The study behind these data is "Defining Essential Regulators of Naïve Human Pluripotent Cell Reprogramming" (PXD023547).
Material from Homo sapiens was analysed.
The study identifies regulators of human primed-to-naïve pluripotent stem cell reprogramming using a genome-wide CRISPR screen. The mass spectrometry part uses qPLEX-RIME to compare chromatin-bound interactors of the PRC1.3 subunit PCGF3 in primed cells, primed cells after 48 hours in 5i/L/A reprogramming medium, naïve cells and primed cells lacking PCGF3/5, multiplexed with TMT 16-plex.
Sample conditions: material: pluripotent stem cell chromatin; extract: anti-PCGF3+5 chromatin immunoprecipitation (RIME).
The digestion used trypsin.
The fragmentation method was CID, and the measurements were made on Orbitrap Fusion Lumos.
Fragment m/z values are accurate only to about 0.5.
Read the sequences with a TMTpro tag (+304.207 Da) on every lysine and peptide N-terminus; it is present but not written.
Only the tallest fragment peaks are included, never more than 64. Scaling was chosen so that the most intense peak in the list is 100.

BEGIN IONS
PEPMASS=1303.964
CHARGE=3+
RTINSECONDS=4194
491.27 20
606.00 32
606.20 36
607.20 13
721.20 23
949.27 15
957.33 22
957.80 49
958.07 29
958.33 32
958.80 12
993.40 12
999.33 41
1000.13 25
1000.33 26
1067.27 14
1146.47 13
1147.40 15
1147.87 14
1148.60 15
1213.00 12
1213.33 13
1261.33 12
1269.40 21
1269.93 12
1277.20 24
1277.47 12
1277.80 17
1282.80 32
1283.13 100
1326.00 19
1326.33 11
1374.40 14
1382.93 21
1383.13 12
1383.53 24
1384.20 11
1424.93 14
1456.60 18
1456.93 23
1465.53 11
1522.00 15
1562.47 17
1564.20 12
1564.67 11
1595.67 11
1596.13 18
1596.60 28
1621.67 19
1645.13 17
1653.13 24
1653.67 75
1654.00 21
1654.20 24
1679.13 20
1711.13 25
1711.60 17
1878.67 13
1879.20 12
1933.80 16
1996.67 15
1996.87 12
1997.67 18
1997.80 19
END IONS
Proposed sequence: ADN[Deamidated]NFNKEQQN[Deamidated]AFYEILNM[Oxidation]PNLNEEQR
How sure: less likely
Close rivals: ADN[Deamidated]N[Deamidated]FNKEQQNAFYEILNM[Oxidation]PNLNEEQR (less likely); ADN[Deamidated]NFNKEQQNAFYEILN[Deamidated]M[Oxidation]PNLNEEQR (less likely); ADN[Deamidated]NFNKEQ[Deamidated]QNAFYEILNM[Oxidation]PNLNEEQR (less likely)
The peaks do not settle the modification site.
Precursor neutral mass: 3908.870 Da
Explained peaks (top candidate):
ion	m/z
b2	491.27
b3	606.20
b3 isotope	607.20
b11^2+	957.80
y8	999.33
y9	1146.47
b14^2+	1147.87
b15^2+	1213.00
b16^2+	1269.40
b17^2+	1326.00
b18^2+	1382.93
y21^2+	1465.53
y22^2+	1522.00
y23^2+	1596.13
y24^2+	1653.13
b9-NH3	1653.67
y16	1996.67